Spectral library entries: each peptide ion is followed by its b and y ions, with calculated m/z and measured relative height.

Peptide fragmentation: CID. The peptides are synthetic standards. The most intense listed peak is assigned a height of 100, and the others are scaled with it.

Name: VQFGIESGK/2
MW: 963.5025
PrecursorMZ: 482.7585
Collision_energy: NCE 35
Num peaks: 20
147.11 1 y1
204.13 1 y2
210.61 1 y4^2
228.13 36 b2
267.15 1 y5^2
291.17 3 y3
295.66 1 y6^2
369.20 1 y7^2
375.20 8 b3
420.21 5 y4
432.22 1 b4
433.22 5 y8^2
533.29 2 y5
545.31 2 b5
590.31 20 y6
674.35 2 b6
737.38 100 y7
761.38 1 b7
818.40 1 b8
865.44 2 y8

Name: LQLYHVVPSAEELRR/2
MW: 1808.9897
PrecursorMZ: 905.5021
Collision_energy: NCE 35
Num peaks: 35
331.22 1 y2
355.23 5 b3
427.25 8 b7^2
444.30 12 y3
479.26 4 y8^2
518.30 16 b4
528.79 8 y9^2
573.35 15 y4
578.33 6 y10^2
619.33 14 b11^2
646.86 25 y11^2
655.36 42 b5
683.85 1 b12^2
702.39 12 y5
728.39 33 y12^2
740.40 47 b13^2
754.42 100 b6
773.43 27 y6
784.93 39 y13^2
818.45 24 b14^2
848.96 24 y14^2
853.49 96 b7
860.46 49 y7
950.55 3 b8
957.51 49 y8
1037.58 12 b9
1056.58 41 y9
1155.65 18 y10
1237.66 22 b11
1292.71 19 y11
1366.70 7 b12
1455.77 3 y12
1479.78 7 b13
1568.85 4 y13
1635.89 72 b14

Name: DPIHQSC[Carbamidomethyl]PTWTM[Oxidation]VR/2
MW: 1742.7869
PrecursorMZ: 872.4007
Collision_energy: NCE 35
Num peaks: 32
274.19 1 y2
326.17 1 b3
421.22 1 y3
453.73 1 y7^2
463.23 4 b4
468.21 1 b8^2
522.27 3 y4
533.74 1 y8^2
577.26 1 y9^2
591.29 5 b5
641.29 1 y10^2
662.29 1 b11^2
678.32 12 b6
708.35 2 y5
709.82 47 y11^2
766.36 7 y12^2
785.34 1 b13^2
809.40 1 y6
814.89 100 y13^2
838.35 7 b7
906.45 17 y7
935.40 1 b8
1036.45 1 b9
1066.48 9 y8
1153.51 19 y9
1222.53 3 b10
1281.57 14 y10
1323.58 1 b11
1418.63 3 y11
1470.61 1 b12
1531.71 1 y12
1569.68 1 b13

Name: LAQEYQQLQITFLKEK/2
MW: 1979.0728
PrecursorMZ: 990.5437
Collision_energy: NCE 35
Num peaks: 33
276.16 1 y2
313.19 5 b3
404.25 25 y3
442.23 9 b4
517.33 26 y4
560.34 4 y9^2
605.29 13 b5
624.37 3 y10^2
664.40 54 y5
688.40 7 y11^2
733.35 17 b6
765.45 100 y6
834.45 30 y13^2
861.41 31 b7
878.53 58 y7
898.48 61 y14^2
917.49 14 b15^2
934.00 38 y15^2
974.49 30 b8
1006.59 43 y8
1102.55 30 b9
1119.68 71 y9
1215.64 28 b10
1247.74 71 y10
1316.68 10 b11
1375.79 60 y11
1463.75 10 b12
1538.86 39 y12
1576.84 16 b13
1667.90 16 y13
1704.93 1 b14
1795.96 2 y14
1833.97 6 b15

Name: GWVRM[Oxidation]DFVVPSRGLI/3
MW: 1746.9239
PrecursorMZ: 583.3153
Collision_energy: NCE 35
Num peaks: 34
244.11 1 b2
245.19 1 y2
250.14 1 b4^2
273.17 1 y5^2
302.21 1 y3
321.70 25 y6^2
343.18 1 b3
371.23 14 y7^2
381.17 3 b6^2
420.77 1 y8^2
454.71 5 b7^2
458.31 1 y4
494.30 1 y9^2
499.28 1 b4
504.24 21 b8^2
545.34 8 y5
551.82 2 y10^2
553.78 100 b9^2
602.30 1 b10^2
625.33 1 y11^2
642.39 80 y6
646.31 1 b5
703.38 1 y12^2
723.87 2 b12^2
741.46 13 y7
752.38 3 b13^2
752.92 3 y13^2
761.34 1 b6
808.92 16 b14^2
840.53 3 y8
908.41 3 b7
987.60 1 y9
1007.48 12 b8
1106.55 6 b9

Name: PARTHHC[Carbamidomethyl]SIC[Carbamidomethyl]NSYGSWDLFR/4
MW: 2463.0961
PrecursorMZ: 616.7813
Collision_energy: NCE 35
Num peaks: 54
175.12 2 y1
218.14 1 y3^2
234.13 1 b6^3
275.65 2 y4^2
282.16 1 b5^2
287.47 1 b7^3
316.48 1 b8^3
322.19 13 y2
325.20 1 b3
354.18 3 b9^3
368.69 14 y5^2
407.52 1 b10^3
412.21 12 y6^2
426.25 2 b4
430.70 2 b7^2
435.27 17 y3
440.72 17 y7^2
445.53 10 b11^3
474.54 100 b12^3
522.25 12 y8^2
528.90 53 b13^3
547.91 26 b14^3
550.30 34 y4
563.30 5 b5
565.77 13 y9^2
576.92 38 b15^3
610.77 17 b10^2
622.79 1 y10^2
634.61 4 y15^3
667.80 17 b11^2
677.28 25 b17^3
680.29 3 y16^3
700.36 3 b6
702.80 50 y11^2
711.31 52 b12^2
713.98 1 y17^3
736.38 27 y5
759.35 5 y12^2
789.69 2 y19^3
792.84 42 b13^2
802.86 11 y13^2
821.35 16 b14^2
823.41 13 y6
860.39 2 b7
864.87 13 b15^2
880.43 64 y7
947.43 1 b8
951.41 1 y15^2
957.91 2 b16^2
1015.42 1 b17^2
1043.49 9 y8
1060.51 1 b9
1070.46 1 y17^2
1244.57 1 y10

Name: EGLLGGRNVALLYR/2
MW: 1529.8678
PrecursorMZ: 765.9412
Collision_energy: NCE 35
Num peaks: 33
300.16 2 b3
338.18 3 y2
342.20 1 b7^2
399.22 1 b8^2
413.24 1 b4
448.75 1 b9^2
451.27 5 y3
470.26 2 b5
484.27 2 b10^2
527.28 2 b6
531.31 2 y9^2
540.81 2 b11^2
559.83 3 y10^2
564.35 5 y4
597.35 1 b12^2
616.37 2 y11^2
635.39 10 y5
672.91 2 y12^2
683.38 4 b7
701.42 100 y13^2
734.46 8 y6
797.43 2 b8
848.50 11 y7
896.49 3 b9
967.53 7 b10
1004.60 1 y8
1061.62 1 y9
1080.62 12 b11
1118.64 1 y10
1193.70 12 b12
1231.73 1 y11
1356.76 14 b13
1401.83 2 y13

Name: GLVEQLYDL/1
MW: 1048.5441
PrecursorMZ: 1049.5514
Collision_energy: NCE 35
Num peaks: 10
399.22 3 b4
410.19 4 y3
523.28 7 y4
527.28 10 b5
640.37 61 b6
651.33 11 y5
780.38 9 y6
803.43 100 b7
879.45 6 y7
918.46 86 b8

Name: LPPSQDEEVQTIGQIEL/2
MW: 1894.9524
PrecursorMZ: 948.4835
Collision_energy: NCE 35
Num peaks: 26
308.20 1 b3
374.23 7 y3
395.23 1 b4
502.29 2 y4
523.29 1 b5
559.31 30 y5
638.31 2 b6
672.39 6 y6
767.36 5 b7
773.44 14 y7
896.40 11 b8
901.50 22 y8
995.47 24 b9
1000.57 7 y9
1123.53 21 b10
1129.61 3 y10
1224.57 11 b11
1258.65 1 y11
1337.66 100 b12
1373.68 1 y12
1394.68 4 b13
1501.74 1 y13
1522.74 10 b14
1588.77 1 y14
1635.82 6 b15
1764.86 1 b16